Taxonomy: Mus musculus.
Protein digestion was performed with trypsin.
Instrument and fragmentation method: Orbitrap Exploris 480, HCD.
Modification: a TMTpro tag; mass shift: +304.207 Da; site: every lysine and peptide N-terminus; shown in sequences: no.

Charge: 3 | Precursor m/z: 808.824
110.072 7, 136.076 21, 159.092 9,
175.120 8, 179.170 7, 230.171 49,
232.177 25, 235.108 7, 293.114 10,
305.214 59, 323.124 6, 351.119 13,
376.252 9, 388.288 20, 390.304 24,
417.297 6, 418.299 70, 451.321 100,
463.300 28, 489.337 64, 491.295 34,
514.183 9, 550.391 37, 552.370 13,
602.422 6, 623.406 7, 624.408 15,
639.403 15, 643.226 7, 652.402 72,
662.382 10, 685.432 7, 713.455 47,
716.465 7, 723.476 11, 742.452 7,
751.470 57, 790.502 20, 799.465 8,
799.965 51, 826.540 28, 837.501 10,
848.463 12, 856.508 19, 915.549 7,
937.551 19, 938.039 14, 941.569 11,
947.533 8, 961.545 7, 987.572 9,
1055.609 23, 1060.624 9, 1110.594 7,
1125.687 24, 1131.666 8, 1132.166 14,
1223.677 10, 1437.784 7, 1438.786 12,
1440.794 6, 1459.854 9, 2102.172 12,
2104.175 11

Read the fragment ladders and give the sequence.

The precursor is at m/z 808.824, its charge is 3+, and its neutral mass is 2423.450 Da.

y series, C-terminal residue first, counted from water plus a proton (19.018):
y1 451.321: +432.303 = K(+304.21)
y2 550.391: +99.070 = V
y3 713.455: +163.064 = Y
y4 826.540: +113.085 = L/I
y5 941.569: +115.029 = D
y6 1055.609: +114.040 = N
Delta (MH+ - last y): 1368.85 = a gap, left open

Series: b; read from: N-terminus; start: a proton (1.007):
b1 418.299: +417.292 = L/I with the terminal +304.21
b2 489.337: +71.038 = A
b3 652.402: +163.065 = Y
b4 751.470: +99.068 = V
b5 937.551: +186.081 = W

Across the two ladders, b 937.551 to the complement of y 1055.609: 432.30 = K(+304.21)

Result: LAYVWKNDIYVK, 2423.440 Da (calculated). Telling L from I takes more than these masses.

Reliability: 99%
Interpreted peaks: 136.08 = Imm-Y; 159.09 = Imm-W; 235.11 = internal AY; 305.21 = intact tag; 390.30 = a1; 418.30 = b1; 451.32 = y1; 489.34 = b2; 550.39 = y2; 624.41 = a3; 652.40 = b3; 662.38 = internal KND; 685.43 = b6++; 713.46 = y3; 723.48 = a4; 742.45 = b7++; 751.47 = b4; 799.97 = b8++; 826.54 = y4; 837.50 = y8++; 848.46 = internal WKND; 856.51 = b9++; 937.55 = b5; 938.04 = b10++; 941.57 = y5; 987.57 = b11++; 1055.61 = y6